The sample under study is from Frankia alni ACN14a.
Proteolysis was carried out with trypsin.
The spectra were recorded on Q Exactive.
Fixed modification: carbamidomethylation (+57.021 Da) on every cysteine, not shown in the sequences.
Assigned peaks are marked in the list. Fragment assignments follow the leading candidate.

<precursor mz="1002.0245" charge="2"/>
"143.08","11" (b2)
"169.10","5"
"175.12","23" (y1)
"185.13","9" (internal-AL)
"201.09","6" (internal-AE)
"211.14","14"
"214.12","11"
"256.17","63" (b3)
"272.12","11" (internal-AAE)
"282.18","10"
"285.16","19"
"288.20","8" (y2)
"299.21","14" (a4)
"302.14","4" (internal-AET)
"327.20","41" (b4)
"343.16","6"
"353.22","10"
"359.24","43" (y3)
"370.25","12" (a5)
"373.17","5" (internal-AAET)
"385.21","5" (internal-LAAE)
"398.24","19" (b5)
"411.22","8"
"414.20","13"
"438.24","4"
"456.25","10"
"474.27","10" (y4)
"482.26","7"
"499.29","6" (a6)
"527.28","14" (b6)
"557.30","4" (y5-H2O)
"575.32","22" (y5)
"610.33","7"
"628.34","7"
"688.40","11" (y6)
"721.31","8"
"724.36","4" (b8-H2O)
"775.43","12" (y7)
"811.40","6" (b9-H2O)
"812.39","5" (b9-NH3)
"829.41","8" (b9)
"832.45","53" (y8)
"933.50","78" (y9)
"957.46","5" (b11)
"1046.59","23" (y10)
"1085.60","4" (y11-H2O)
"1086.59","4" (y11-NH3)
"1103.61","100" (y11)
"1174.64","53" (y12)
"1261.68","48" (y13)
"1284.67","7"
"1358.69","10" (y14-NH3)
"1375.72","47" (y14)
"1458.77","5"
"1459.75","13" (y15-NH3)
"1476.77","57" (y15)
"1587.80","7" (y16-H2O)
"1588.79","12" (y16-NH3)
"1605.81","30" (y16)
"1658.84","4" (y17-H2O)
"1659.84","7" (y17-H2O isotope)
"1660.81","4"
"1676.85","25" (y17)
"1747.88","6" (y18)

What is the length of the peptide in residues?
The peptide is 21 residues long.

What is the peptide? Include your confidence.
AALAAETNSAGLTGSITDALR (99%)

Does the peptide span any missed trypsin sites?
Missed cleavages: none.